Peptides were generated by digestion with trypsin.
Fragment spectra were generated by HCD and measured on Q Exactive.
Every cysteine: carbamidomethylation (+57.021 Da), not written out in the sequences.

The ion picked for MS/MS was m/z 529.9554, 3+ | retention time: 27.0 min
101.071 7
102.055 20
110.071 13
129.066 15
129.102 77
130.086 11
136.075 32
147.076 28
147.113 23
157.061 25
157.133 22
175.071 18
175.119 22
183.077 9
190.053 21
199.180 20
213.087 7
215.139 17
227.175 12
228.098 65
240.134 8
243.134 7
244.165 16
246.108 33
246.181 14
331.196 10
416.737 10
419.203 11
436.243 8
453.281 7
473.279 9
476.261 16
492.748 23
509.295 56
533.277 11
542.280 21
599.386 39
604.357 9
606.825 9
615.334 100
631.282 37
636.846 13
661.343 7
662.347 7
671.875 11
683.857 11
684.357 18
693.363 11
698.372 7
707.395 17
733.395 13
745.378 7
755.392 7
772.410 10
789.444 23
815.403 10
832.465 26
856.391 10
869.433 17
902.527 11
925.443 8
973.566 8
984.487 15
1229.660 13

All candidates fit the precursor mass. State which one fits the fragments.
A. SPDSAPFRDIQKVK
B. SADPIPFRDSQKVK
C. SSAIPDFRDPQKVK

C (SSAIPDFRDPQKVK). Ion types: b and y; matched: 2 for A, 2 for B and 10 for C.

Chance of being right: 99%
Peak assignments: immonium Q at 101.071, y1-H2O at 129.102, y1-NH3 at 130.086, a2 at 147.076, y1 at 147.113, b2-H2O at 157.061, b2 at 175.071, b3-H2O at 228.098, b3 at 246.108, y2 at 246.181, internal DFR at 419.203, internal PQKV at 453.281, y8++ at 509.295, y5 at 599.386, y10-NH3++ at 606.825, y10++ at 615.334, internal PDFRD at 631.282, y11++ at 671.875, y12++ at 707.395, y10 at 1229.660